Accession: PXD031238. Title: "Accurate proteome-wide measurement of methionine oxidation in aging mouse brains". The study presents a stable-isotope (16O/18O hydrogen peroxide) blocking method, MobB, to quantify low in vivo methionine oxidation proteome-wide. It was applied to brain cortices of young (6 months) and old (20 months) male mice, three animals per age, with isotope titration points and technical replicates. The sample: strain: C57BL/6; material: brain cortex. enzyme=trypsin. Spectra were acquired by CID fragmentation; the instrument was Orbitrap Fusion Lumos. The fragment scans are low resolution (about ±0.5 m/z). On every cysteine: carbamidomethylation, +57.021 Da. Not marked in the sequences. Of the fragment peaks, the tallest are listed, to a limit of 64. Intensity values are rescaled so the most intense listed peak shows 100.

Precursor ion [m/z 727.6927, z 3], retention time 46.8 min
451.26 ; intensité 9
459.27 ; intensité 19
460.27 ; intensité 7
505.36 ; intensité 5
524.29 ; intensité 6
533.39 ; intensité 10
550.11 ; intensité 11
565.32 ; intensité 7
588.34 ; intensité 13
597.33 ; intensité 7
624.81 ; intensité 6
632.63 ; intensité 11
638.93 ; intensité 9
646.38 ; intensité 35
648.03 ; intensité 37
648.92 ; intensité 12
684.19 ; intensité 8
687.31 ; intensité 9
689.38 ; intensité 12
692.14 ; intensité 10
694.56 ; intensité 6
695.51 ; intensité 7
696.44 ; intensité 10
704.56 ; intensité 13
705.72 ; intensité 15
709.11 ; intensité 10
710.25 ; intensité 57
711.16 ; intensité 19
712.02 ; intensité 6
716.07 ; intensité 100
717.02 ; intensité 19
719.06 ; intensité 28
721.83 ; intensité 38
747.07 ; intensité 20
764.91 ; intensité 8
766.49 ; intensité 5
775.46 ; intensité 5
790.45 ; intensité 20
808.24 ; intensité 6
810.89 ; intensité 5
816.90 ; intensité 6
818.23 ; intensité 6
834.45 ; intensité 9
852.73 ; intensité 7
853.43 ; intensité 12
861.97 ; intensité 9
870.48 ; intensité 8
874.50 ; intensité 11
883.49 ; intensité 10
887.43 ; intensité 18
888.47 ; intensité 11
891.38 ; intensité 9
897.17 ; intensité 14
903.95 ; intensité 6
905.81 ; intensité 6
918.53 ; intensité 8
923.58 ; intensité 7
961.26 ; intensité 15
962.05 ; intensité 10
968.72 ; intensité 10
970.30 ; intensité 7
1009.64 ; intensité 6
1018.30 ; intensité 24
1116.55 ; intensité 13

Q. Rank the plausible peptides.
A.
  LEESSNNLTQFQTTEAQLK | near certain, 99%

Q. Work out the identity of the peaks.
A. 721.83 precursor-H2O+++ | 648.03 y11++ | 1018.30 b18++ | 790.45 y7 | 747.07 b13++ | 459.27 y4 or b4 | 887.43 b8 | 704.56 y12++ | 588.34 y5 | 1116.55 b10 | 689.38 y6 | 888.47 b8 isotope | 632.63 b11++ | 533.39 y9++ | 696.44 b12++ | 687.31 b12-H2O++ | 861.97 y15++ or b15++ | 870.48 b8-NH3 | 918.53 y8 | 597.33 y10++ | 524.29 y9-H2O++

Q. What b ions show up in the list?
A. b8, b10, b11, b12, b13 and b18.

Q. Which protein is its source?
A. Dystonin (Dst, Q91ZU6), residues 4551 to 4569.

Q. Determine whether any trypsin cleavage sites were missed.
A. It has none.

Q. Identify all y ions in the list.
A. y5, y6, y7, y8, y9, y10, y11 and y12.